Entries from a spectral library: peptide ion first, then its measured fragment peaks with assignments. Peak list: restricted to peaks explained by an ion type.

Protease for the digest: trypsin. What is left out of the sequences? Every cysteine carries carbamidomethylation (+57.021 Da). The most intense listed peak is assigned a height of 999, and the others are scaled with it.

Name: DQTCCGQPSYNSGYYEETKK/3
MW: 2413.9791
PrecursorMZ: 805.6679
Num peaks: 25
227.067 336 b2-NH3
244.093 743 b2
327.130 116 b3-H2O
342.130 378 EET-H2O internal
345.140 230 b3
346.118 294 CGQ internal
360.139 117 EET internal
505.297 123 y4
506.150 299 CCGQ internal
616.319 254 y5-H2O
617.319 255 y5-NH3
634.344 214 y5
774.851 112 y13-NH3++
783.360 611 y13++
797.407 314 y6
832.276 220 b7-H2O
960.461 107 y7
1017.494 346 y8
1086.468 105 y18++
1086.974 166 y18++ 13C
1104.518 479 y9
1218.557 410 y10
1364.610 95 y11-NH3
1381.629 117 y11
1565.709 999 y13
Probability: 99%

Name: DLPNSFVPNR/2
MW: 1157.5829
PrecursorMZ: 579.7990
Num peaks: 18
86.097 999 imm L/I
120.081 288 imm F
175.120 161 y1
184.109 121 PN-CO internal
201.124 606 a2
212.103 472 PN internal
229.117 67 b2
299.136 161 PNS internal
369.188 55 y3-NH3
386.215 735 y3
456.741 109 y8-H2O++
457.237 115 y8-NH3++
465.744 368 y8++
485.283 303 y4
632.353 270 y5
719.385 408 y6
833.423 332 y7
930.469 112 y8
Probability: 99%

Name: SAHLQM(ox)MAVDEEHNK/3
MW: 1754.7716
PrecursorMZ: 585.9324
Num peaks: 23
129.103 110 y1-H2O
130.087 110 y1-NH3
147.113 109 y1
159.077 45 b2
209.104 83 AH internal
242.149 42 LQ internal
252.111 72 HN internal
261.156 246 y2
296.135 278 b3
342.662 277 b6++
380.204 47 y3-H2O
398.214 258 y3
408.179 68 b7++
435.700 91 y7++
511.178 116 DEEH internal
527.255 187 y4
537.276 368 b5
656.298 196 y5
684.315 672 b6
771.327 999 y6
815.357 294 b7
870.396 824 y7
941.422 365 y8
Probability: 98%